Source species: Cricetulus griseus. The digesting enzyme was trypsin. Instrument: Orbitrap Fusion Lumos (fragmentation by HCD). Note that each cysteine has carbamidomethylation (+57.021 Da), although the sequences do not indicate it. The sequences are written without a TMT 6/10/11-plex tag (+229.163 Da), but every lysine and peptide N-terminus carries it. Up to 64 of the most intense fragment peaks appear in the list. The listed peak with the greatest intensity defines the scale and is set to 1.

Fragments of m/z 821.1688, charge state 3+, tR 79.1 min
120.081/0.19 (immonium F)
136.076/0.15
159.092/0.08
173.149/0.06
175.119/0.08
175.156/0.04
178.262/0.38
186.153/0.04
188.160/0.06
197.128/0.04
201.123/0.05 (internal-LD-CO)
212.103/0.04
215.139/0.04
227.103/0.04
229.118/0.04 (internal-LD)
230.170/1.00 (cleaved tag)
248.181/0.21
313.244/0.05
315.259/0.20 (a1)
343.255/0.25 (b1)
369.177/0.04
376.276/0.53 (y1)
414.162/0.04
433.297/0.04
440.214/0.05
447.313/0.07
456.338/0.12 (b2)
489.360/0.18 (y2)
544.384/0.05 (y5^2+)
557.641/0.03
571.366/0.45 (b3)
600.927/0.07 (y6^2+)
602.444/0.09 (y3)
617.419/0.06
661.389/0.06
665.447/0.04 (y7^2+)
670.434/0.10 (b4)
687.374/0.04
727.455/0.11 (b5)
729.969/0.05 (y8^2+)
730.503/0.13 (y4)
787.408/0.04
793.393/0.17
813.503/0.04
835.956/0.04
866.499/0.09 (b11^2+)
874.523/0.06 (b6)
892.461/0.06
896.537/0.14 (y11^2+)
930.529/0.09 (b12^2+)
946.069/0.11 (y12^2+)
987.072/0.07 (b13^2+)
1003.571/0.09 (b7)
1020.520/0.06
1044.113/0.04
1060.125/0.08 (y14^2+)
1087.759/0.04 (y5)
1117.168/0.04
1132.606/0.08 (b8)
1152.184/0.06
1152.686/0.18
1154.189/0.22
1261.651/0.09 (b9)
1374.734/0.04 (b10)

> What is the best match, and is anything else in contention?
  ILDVGFEEELKQIIK 99%

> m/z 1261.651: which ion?
m/z 1261.651, ion b9, the first 9 residues (ILDVGFEEE), charge 1+.